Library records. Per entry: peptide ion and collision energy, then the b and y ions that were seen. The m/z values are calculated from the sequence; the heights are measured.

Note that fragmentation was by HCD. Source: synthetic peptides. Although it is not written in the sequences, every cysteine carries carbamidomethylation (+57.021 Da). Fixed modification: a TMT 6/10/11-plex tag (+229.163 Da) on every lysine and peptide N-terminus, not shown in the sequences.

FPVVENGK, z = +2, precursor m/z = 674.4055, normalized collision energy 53
376.276 22 y1
377.239 100 b1
433.297 32 y2
474.291 26 b2
547.340 21 y3
573.360 17 b3
672.428 4 b4
676.383 11 y4
775.451 8 y5
801.471 1 b5

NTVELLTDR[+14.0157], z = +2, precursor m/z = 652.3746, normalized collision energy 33
189.135 100 y1
304.162 6 y2
344.213 22 b1
405.209 4 y3
445.261 16 b2
518.293 4 y4
544.329 15 b3
631.377 24 y5
673.372 44 b4
760.420 8 y6
786.456 32 b5
859.488 8 y7
899.540 17 b6
960.536 11 y8
1000.588 6 b7
1115.615 28 b8

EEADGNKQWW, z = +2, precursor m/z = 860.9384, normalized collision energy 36
205.097 2 y1
359.213 39 b1
391.176 2 y2
488.255 42 b2
559.292 16 b3
601.825 36 b7++
665.854 78 b8++
674.319 100 b4
731.341 15 b5
758.893 33 b9++
845.384 30 b6
876.493 13 y4
990.536 8 y5
1047.557 63 y6
1162.584 12 y7
1202.642 4 b7
1233.621 14 y8
1362.664 20 y9

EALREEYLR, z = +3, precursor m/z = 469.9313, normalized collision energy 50
175.119 100 y1
288.203 13 y2
350.221 18 b4++
359.213 100 b1
414.742 6 b5++
430.250 70 b2
451.266 17 y3
479.264 8 b6++
525.291 2 y8++
543.334 16 b3
580.309 10 y4
709.352 11 y5

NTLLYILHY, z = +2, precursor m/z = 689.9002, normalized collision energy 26
319.140 57 y2
432.224 15 y3
445.261 1 b2
545.308 4 y4
558.345 5 b3
599.363 50 b8++
671.429 19 b4
708.372 3 y5
821.456 1 y6
834.492 43 b5
934.540 1 y7
947.576 64 b6
1060.660 100 b7

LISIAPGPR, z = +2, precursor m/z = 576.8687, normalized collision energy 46
175.119 20 y1
272.172 11 y2
329.193 6 y3
343.254 68 b1
426.246 42 y4
456.338 41 b2
497.283 15 y5
543.370 100 b3
610.367 7 y6
656.454 32 b4
697.399 19 y7
727.492 26 b5
810.483 23 y8

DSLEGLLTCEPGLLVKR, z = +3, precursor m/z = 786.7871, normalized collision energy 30
175.119 18 y1
345.197 20 b1
432.229 8 b2
506.347 100 y7++
545.313 5 b3
570.869 2 y8++
650.884 5 y9++
674.356 12 b4
701.408 12 y10++
731.377 18 b5
757.950 10 y11++
843.003 12 y13++
844.461 27 b6
907.524 8 y14++
957.545 10 b7
1007.582 8 y16++
1011.688 20 y7
1058.593 5 b8
1092.621 8 b16++
1300.761 2 y9
1347.666 12 b10
1401.809 2 y10

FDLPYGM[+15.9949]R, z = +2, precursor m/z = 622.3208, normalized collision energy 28
175.119 17 y1
377.239 9 b1
379.176 2 y3
492.266 100 b2
605.350 26 b3
639.292 9 y5
702.402 3 b4
752.376 45 y6
865.466 10 b5
867.403 5 y7
922.487 10 b6
1069.523 5 b7

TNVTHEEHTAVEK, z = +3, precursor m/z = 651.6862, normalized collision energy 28
376.276 26 y1
391.722 14 b5++
456.243 23 b6++
457.269 69 y6++
505.318 66 y2
520.764 50 b7++
521.790 29 y7++
589.294 100 b8++
604.387 81 y3
639.817 69 b9++
675.336 21 b10++
675.424 96 y4
724.870 46 b11++
776.472 79 y5
789.391 38 b12++
911.478 34 b6
913.530 16 y6
1040.521 47 b7